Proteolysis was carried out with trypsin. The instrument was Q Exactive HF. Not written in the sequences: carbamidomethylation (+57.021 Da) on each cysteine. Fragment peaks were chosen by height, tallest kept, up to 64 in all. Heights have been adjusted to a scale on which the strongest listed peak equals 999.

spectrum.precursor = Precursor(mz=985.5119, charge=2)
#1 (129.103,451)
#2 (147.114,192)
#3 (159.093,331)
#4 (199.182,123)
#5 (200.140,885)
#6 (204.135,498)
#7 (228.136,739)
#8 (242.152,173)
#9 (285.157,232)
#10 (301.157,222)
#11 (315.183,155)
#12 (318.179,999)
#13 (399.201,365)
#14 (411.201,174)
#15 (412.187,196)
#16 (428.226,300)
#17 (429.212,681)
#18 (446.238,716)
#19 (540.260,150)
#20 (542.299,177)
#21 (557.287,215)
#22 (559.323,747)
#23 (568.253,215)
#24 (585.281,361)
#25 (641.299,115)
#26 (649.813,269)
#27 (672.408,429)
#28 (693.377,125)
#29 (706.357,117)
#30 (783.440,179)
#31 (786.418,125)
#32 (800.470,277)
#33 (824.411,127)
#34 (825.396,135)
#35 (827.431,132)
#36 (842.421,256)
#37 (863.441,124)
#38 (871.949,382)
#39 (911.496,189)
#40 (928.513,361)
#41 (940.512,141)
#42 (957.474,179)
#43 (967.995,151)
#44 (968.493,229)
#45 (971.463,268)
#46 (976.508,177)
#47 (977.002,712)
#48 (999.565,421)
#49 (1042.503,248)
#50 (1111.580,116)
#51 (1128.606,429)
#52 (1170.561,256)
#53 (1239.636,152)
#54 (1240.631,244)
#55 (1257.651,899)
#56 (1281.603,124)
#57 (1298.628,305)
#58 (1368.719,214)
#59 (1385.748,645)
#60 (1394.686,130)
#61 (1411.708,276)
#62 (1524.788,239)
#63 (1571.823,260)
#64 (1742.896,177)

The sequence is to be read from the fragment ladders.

The precursor sits at m/z 985.5119 with charge 2+, so the neutral mass is 1969.009 Da.

y series (read from the C-terminus; start 19.018, water plus a proton):
y1 147.114: +128.096 = K
y2 204.135: +57.021 = G
y3 318.179: +114.044 = N
y4 446.238: +128.059 = Q
y5 559.323: +113.085 = L/I
y6 672.408: +113.085 = L/I
y7 800.470: +128.062 = Q
y9 999.565: +199.095 = tentatively A + Q, order unknown
y10 1128.606: +129.041 = E
y11 1257.651: +129.045 = E
y12 1385.748: +128.097 = K
y13 1571.823: +186.075 = W
y15 1742.896: +171.073 = tentatively G + N, order unknown
Subtracting the last y ion from MH+: 227.12 = tentatively A + R, or L/I + N, or Q + V, order unknown

From the N-terminus, the b series, with one proton (1.007) as its origin:
b2 228.136: +227.129 = tentatively A + R, or L/I + N, or Q + V, order unknown
b3 285.157: +57.021 = G
b4 399.201: +114.044 = N
b5 585.281: +186.080 = W
b7 842.421: +257.140 = tentatively E + K, or R + T, order unknown
b8 971.463: +129.042 = E
b9 1042.503: +71.040 = A
b10 1170.561: +128.058 = Q
b11 1298.628: +128.067 = Q
b12 1411.708: +113.080 = L/I
b13 1524.788: +113.080 = L/I

Result: <227.129>GNWKEEAQQLLQNGK, incomplete where a mass is shown. Any L could be I.

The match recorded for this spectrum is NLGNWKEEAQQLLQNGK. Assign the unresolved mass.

227.129 Da is NL, whose residues add up to 227.127.
The whole peptide comes to 1969.002 Da, against 1969.009 measured.

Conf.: 99%
Interpreted peaks: y1 +K = 147.114; y2 +G = 204.135; y3 +N = 318.179; y4 +Q = 446.238; y5 +L = 559.323; y6 +L = 672.408; y7 +Q = 800.470; y9 +AQ = 999.565; y10 +E = 1128.606; y11 +E = 1257.651; y12 +K = 1385.748; y12(2+) = 693.377; y13 +W = 1571.823; y13(2+) = 786.418; y15 +GN = 1742.896; y15(2+) = 871.949; b2 +NL = 228.136; b3 +G = 285.157; b4 +N = 399.201; b5 +W = 585.281; b7 +KE = 842.421; b8 +E = 971.463; b9 +A = 1042.503; b10 +Q = 1170.561; b11 +Q = 1298.628; b11(2+) = 649.813; b12 +L = 1411.708; b12(2+) = 706.357; b13 +L = 1524.788; y1-18 = 129.103; y4-18 = 428.226; y4-17 = 429.212; y5-17 = 542.299; y7-17 = 783.440; y8-17 = 911.496; y10-17 = 1111.580; y11-18 = 1239.636; y11-17 = 1240.631; y12-17 = 1368.719; y15-17(2+) = 863.441; b5-17 = 568.253; b7-18 = 824.411; b7-17 = 825.396; b11-17 = 1281.603; b11-17(2+) = 641.299; b12-17 = 1394.686; a2 = 200.140; a5 = 557.287; p-18(2+) = 976.508; p-17(2+) = 977.002; internal-QL = 242.152; internal-WK = 315.183; immonium W = 159.093